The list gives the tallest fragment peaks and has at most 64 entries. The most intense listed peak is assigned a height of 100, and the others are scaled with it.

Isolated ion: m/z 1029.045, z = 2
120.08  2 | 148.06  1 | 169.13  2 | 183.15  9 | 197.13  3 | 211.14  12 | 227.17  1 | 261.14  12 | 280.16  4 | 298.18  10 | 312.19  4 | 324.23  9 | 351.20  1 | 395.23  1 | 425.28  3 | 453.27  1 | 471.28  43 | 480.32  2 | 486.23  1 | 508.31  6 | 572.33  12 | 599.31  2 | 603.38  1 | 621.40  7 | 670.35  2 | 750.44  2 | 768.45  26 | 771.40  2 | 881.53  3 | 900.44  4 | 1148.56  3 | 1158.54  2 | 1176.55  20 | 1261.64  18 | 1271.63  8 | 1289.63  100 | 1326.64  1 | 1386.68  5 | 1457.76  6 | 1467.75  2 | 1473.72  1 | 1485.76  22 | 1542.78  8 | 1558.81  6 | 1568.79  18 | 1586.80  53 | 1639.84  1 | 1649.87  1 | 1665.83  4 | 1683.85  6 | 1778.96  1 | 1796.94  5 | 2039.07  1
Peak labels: 148.06 y1 +E, 261.14 y2 +L, 471.28 y4 +PI, 572.33 y5 +T, 768.45 y7 +PV, 881.53 y8 +L, 486.23 b4, 599.31 b5 +L, 670.35 b6 +A, 771.40 b7 +T, 900.44 b8 +E, 1176.55 b10 +EF, 1289.63 b11 +L, 1386.68 b12 +P, 1485.76 b13 +V, 1586.80 b14 +T, 1683.85 b15 +P, 1796.94 b16 +I, 453.27 y4-H2O, 750.44 y7-H2O, 1158.54 b10-H2O, 1271.63 b11-H2O, 1467.75 b13-H2O, 1568.79 b14-H2O, 1665.83 b15-H2O, 1148.56 a10, 1261.64 a11, 1457.76 a13, 1558.81 a14, 169.13 PV-CO internal, 183.15 LP-CO internal, 197.13 PV internal, 211.14 LP internal, 227.17 IL internal, 280.16 PVT-H2O internal, 298.18 PVT internal, 312.19 TPI internal, 324.23 PIL internal, 395.23 PVTP internal, 425.28 TPIL internal, 508.31 PVTPI internal, 621.40 PVTPIL internal, 120.08 imm F
Best hit: ERAELATEEFLPVTPILE (0.99)
Modified residues: none
Calculated monoisotopic mass: 2056.0728 Da
Explained intensity: 96%
Backbone bonds with an ion: 13 of 17
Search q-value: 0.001
From protein: 26S proteasome non-ATPase regulatory subunit 2 (PSMD2, Q13200)
Protein positions: 878-895
Measured neutral mass: 2056.075 Da
Order not fixed by the main ion series: E1-E4, E9-F10

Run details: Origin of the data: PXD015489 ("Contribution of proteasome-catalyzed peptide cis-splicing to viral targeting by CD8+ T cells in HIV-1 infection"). The sample under study is from Homo sapiens. Sample conditions: strain: C8166; material: T cell line cells; treatment: uninfected; extract: HLA class I-bound peptides (W6/32 immunoprecipitation). Protease digestion: not performed. MS instrument: Orbitrap Fusion Lumos.